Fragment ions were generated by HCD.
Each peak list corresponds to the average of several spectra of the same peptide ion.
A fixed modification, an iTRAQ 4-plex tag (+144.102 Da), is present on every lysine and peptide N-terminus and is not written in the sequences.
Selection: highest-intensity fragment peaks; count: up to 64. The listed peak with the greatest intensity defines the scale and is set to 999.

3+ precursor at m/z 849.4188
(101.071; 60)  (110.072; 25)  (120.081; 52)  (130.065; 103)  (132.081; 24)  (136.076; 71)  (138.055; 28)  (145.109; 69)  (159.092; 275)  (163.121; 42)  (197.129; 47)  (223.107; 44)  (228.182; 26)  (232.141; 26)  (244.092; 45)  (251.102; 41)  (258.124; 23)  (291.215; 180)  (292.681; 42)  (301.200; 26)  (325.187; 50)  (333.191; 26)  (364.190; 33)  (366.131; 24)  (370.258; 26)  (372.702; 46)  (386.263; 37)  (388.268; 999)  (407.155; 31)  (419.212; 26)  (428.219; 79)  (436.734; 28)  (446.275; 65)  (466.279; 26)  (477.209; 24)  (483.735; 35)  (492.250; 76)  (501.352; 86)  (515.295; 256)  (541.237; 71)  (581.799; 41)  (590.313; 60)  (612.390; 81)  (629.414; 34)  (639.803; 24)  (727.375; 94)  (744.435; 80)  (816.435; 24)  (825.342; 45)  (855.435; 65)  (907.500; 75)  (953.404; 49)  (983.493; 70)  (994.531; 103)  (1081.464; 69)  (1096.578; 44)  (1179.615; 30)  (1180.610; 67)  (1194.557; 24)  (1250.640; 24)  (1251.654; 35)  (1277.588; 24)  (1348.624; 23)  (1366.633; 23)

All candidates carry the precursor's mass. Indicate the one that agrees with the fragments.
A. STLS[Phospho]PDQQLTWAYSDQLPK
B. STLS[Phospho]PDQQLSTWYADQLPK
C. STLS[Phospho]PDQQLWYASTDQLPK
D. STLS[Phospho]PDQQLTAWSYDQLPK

Answer D: STLS[Phospho]PDQQLTAWSYDQLPK. The matched b and y ions number 14 for A, 12 for B, 12 for C and 17 for D.

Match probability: 99%
Fragment matches: 388.268 is y2, 159.092 is Imm-W, 515.295 is b4-H3PO4, 291.215 is y1, 994.531 is y7, 727.375 is b6-H3PO4, 501.352 is y3, 612.390 is y4-NH3, 744.435 is y5, 907.500 is y6, 136.076 is Imm-Y, 983.493 is b8-H3PO4, 1081.464 is b8, 145.109 is cleaved tag, 1180.610 is y8, 855.435 is b7-H3PO4, 446.275 is b3, 101.071 is Imm-Q, 953.404 is b7, 244.092 is int(DQ), 825.342 is b6, 1096.578 is b9-H3PO4, 223.107 is int(SY-CO), 251.102 is int(SY), 581.799 is y8-H2O(2+), 1251.654 is y9, 629.414 is y4, 407.155 is int(YDQ), 370.258 is y2-H2O, 232.141 is b1, 333.191 is b2, 366.131 is int(SYD), 1277.588 is b10-H2O, 1194.557 is b9, 1348.624 is b11-H2O, 258.124 is int(AW), 1366.633 is b11